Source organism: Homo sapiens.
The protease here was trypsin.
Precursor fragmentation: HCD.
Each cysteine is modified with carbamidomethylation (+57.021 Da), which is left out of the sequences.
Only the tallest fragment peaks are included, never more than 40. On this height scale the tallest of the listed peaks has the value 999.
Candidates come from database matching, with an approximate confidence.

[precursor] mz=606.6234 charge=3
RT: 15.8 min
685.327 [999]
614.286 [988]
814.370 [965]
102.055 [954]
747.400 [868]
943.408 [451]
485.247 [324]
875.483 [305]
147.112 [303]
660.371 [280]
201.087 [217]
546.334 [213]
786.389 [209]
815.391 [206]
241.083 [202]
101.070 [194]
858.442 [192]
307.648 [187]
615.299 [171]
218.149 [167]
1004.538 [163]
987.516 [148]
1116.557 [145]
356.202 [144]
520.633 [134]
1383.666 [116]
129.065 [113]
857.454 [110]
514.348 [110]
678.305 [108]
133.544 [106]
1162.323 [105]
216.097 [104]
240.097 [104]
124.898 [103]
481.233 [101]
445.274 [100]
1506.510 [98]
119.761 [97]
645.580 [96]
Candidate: RQAEEAEEQSNTNLAK (0.99)
Chemical formula: C72H120N24O31; Monoisotopic mass: 1816.8551 Da; Precursor error: -3.7 ppm; Intensity explained: 72%; Organism: Homo sapiens; Observed mass: 1816.848 Da; Stretches of unproven order: R1-A3, N11-T12, N13-L14
Peak annotations: b6 (685.327), b5 (614.286), b7 (814.370), imm E (102.055), y7 (747.400), b8 (943.408), b4 (485.247), y1 (147.112), y6 (660.371), int(AE) (201.087), imm Q (101.070), y8-NH3 (858.442), b5++ (307.648), y2 (218.149), b3 (356.202), y8-H2O (857.454), b12-H2O++ (678.305), int(QS) (216.097), y4 (445.274)